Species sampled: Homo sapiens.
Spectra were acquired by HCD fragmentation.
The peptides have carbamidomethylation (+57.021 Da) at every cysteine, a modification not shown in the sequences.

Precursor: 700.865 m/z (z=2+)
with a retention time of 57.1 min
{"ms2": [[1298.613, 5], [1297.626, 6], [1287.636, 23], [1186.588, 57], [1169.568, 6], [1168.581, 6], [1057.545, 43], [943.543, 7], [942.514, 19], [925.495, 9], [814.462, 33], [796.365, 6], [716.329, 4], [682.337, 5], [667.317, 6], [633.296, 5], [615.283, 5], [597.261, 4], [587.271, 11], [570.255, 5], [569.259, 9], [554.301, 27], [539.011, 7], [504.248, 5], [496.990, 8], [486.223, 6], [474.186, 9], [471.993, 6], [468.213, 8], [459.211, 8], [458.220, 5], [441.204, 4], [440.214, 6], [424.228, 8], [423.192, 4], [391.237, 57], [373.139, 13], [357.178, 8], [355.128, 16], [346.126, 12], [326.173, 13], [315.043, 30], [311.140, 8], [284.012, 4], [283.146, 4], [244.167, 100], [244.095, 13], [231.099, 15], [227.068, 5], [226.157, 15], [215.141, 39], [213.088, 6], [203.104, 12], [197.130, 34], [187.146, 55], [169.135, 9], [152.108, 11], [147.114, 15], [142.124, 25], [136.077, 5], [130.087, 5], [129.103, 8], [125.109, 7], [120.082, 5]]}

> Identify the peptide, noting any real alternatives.
1. LTEDQIFYFPK (0.99)

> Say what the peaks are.
immonium F 120.08
y1-H2O 129.10
y1-NH3 130.09
immonium Y 136.08
y1 147.11
a2 187.15
b2-H2O 197.13
internal TE-CO 203.10
internal TE-H2O 213.09
b2 215.14
y2-H2O 226.16
internal TE 231.10
internal DQ 244.10
y2 244.17
internal FY-CO 283.15
internal FY 311.14
b3-H2O 326.17
internal TED 346.13
internal EDQ-H2O 355.13
internal DQI 357.18
internal EDQ 373.14
y3 391.24
internal IFY 424.23
b4-H2O 441.20
b4 459.21
internal TEDQ 474.19
internal EDQI 486.22
internal DQIF 504.25
y4 554.30
b5-H2O 569.26
b5 587.27
y6 814.46
y7-NH3 925.50
y7 942.51
y8 1057.55
y9-H2O 1168.58
y9-NH3 1169.57
y9 1186.59
y10 1287.64

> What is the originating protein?
Complement component C8 gamma chain (C8G, P07360), residues 174 to 184.